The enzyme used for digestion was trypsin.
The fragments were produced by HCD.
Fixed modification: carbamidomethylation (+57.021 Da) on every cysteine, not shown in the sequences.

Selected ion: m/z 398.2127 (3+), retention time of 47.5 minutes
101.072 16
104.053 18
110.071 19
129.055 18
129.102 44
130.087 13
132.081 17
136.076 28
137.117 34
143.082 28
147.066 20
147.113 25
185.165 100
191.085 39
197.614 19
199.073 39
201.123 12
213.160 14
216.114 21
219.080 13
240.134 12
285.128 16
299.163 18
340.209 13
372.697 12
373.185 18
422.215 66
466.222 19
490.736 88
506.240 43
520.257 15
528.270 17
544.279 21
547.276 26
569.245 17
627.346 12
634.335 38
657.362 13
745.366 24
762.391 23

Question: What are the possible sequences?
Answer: VISMQKGGNMK
Estimated confidence: very high
Runners-up: nothing close

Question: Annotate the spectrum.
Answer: 147.11 y1 +K | 506.24 y5 | 634.34 y6 +K | 762.39 y7 +Q | 490.74 y9²⁺ +SM | 547.28 y10²⁺ +I | 213.16 b2 +VI | 129.10 y1-H2O | 130.09 y1-NH3 | 745.37 y7-NH3 | 373.19 y7-NH3²⁺ | 185.17 a2 | 191.09 int. SM-CO | 201.12 int. IS | 219.08 int. SM | 101.07 imm(Q) | 104.05 imm(M)

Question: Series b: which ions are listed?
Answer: b2.

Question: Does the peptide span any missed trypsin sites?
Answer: 1, located after K6.

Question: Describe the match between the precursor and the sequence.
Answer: We calculate m/z 398.2107, so the error is +4.9 ppm.